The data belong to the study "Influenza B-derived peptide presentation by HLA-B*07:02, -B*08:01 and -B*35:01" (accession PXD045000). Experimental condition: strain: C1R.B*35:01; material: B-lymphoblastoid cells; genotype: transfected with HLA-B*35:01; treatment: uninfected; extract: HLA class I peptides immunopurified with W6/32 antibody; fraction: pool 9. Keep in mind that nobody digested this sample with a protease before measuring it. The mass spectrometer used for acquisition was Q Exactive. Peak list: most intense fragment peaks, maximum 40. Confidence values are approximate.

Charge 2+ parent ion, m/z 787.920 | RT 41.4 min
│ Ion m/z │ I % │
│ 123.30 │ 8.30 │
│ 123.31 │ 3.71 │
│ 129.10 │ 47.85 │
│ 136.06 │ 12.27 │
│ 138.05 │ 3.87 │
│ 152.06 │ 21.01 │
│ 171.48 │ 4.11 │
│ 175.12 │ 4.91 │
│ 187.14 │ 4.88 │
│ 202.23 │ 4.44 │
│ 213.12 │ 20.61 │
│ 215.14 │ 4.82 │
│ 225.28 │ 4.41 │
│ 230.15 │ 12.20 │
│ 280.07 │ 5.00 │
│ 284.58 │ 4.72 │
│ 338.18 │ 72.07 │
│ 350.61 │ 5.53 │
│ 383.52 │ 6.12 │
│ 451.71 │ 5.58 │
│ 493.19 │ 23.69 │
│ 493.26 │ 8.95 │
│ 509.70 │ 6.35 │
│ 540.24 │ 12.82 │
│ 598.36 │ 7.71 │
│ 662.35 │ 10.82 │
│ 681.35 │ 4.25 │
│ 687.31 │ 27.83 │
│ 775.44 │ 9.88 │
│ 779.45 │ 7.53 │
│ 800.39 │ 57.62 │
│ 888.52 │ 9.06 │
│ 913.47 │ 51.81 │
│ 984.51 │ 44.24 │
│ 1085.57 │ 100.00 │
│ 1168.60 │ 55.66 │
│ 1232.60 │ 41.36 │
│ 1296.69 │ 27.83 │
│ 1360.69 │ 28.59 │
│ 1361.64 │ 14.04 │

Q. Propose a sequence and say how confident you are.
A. ITKM(ox)TAIIFSDYR - 99%

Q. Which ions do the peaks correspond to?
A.
175.12  y1
338.18  y2
540.24  y4
687.31  y5
800.39  y6
913.47  y7
984.51  y8
1085.57  y9
1232.60  y10
1360.69  y11
215.14  b2
662.35  b6
775.44  b7
888.52  b8
1168.60  y10-CH4SO
1296.69  y11-CH4SO
598.36  b6-CH4SO
187.14  a2
230.15  TK internal